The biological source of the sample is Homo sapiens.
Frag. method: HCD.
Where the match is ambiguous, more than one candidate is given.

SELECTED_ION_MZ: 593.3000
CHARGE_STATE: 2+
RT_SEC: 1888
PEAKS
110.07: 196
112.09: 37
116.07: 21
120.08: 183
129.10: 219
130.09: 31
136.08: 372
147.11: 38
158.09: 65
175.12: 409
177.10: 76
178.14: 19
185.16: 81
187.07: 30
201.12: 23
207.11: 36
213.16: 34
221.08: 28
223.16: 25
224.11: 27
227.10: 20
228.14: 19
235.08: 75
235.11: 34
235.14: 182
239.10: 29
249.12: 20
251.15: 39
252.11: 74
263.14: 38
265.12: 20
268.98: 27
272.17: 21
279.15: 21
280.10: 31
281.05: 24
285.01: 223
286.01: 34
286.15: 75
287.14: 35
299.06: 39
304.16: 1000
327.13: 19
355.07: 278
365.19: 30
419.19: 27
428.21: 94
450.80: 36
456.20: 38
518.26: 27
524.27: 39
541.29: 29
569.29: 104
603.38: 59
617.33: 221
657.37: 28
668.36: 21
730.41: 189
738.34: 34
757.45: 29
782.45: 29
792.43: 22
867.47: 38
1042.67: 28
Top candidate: GFNHLVVDER
Chance of being right: 90%
Modified residues: none; Theoretical neutral mass: 1184.5938 Da; Source protein: Plexin-A4 (PLXNA4, Q9HCM2); Location: 50-59; Measured neutral mass: 1184.585 Da; Residues the ladder does not order: G1-N3
Explained peaks: 304.16 is y2 | 175.12 is y1 | 617.33 is y5 | 110.07 is immonium H | 730.41 is y6 | 120.08 is immonium F | 569.29 is b5 | 428.21 is a4 | 185.16 is internal LV-CO | 177.10 is a2 | 286.15 is y2-H2O | 252.11 is internal NH | 158.09 is y1-NH3 | 251.15 is internal HL | 456.20 is b4 | 867.47 is y7 | 112.09 is immonium R-NH3 | 287.14 is y2-NH3 | 213.16 is internal LV | 365.19 is internal NHL | 541.29 is a5 | 224.11 is internal NH-CO | 518.26 is y4 | 419.19 is y3 | 223.16 is internal HL-CO